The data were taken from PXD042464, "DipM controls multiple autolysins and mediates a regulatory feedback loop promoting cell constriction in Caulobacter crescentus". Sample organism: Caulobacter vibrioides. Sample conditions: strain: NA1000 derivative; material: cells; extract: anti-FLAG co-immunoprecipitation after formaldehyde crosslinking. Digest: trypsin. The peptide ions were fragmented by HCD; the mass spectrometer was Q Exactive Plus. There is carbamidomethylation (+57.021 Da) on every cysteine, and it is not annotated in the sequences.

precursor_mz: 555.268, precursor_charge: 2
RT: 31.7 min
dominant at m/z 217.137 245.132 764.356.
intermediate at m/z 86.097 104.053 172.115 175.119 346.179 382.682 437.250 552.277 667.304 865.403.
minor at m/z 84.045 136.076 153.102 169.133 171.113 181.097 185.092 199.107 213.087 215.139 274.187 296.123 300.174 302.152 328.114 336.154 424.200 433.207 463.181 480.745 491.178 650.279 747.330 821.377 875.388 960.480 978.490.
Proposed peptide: MLTPDDYVR
P(correct): 99%
Close rivals: none in contention
Formula: C48H76N12O16S; Calculated monoisotopic mass: 1108.5223 Da; Protein match: Soluble lytic murein transglycosylase SdpA (sdpA, A0A0H3C7P1); Protein positions: 200-208; Taxon: Caulobacter vibrioides; Specificity: one end was not made by the enzyme; Order taken from the database: none
Peaks accounted for: 86.097 imm(L/I), 104.053 imm(M), 136.076 imm(Y), 171.113 internal TP-CO, 175.119 y1, 181.097 internal TP-H2O, 185.092 internal PD-CO, 199.107 internal TP, 213.087 internal PD, 215.139 internal LT, 217.137 a2, 245.132 b2, 274.187 y2, 328.114 internal PDD, 346.179 b3, 382.682 y6(2+), 424.200 y7-H2O(2+), 433.207 y7(2+), 437.250 y3, 480.745 y8-H2O(2+), 491.178 internal PDDY, 552.277 y4, 650.279 y5-NH3, 667.304 y5, 747.330 y6-NH3, 764.356 y6, 865.403 y7, 960.480 y8-H2O, 978.490 y8